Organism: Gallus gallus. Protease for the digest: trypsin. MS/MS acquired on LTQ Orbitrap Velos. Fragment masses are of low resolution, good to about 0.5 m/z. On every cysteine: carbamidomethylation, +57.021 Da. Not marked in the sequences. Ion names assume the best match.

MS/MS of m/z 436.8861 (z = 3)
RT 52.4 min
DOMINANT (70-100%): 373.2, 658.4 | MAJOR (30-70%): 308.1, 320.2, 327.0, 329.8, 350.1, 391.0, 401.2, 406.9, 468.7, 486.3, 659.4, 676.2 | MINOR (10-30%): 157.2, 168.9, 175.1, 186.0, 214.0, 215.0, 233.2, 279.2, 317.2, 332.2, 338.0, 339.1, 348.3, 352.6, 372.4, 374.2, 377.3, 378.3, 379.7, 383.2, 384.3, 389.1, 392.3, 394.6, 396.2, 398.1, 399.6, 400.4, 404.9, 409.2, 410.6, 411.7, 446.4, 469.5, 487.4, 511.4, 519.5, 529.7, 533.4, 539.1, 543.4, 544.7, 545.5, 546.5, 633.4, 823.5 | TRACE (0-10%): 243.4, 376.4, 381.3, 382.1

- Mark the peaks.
  175.1 y1
329.8 b7-H2O^2
352.6 y6^2
373.2 y3
374.2 y3+i
396.2 y7^2
468.7 b9^2
486.3 y4
487.4 y4+i
519.5 b10^2
633.4 y5
676.2 b7

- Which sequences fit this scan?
    VDDTSSAFITPR (confidence 0.99)